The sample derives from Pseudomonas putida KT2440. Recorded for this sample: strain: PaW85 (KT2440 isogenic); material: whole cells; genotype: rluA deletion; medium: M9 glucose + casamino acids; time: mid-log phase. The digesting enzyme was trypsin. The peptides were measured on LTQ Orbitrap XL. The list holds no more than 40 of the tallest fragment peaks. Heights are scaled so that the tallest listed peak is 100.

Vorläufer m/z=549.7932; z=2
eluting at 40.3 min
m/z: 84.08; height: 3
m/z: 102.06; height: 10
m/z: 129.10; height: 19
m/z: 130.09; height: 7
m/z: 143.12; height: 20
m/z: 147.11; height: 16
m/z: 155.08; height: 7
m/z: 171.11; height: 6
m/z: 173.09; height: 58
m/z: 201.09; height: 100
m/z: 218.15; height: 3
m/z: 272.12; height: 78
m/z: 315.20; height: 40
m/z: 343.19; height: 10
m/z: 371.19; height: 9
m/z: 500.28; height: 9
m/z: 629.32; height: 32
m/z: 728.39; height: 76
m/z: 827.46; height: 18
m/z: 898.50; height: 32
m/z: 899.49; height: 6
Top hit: AEAVVENAPAK, firm, 99%
Modified residues: none | Theoretical neutral mass: 1097.5717 Da | Backbone bonds with an ion: 8 of 10 | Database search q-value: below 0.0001 | Species: Pseudomonas putida | Order taken from the database: A1-E2, N7-A8
Fragment matches:
mz,ion
147.11,y1
218.15,y2
315.20,y3
500.28,y5
629.32,y6
728.39,y7
827.46,y8
898.50,y9
201.09,b2
272.12,b3
371.19,b4
129.10,y1-H2O
130.09,y1-NH3
173.09,a2
343.19,a4
143.12,int. AV-CO
171.11,int. AV
84.08,immonium K-NH3
102.06,immonium E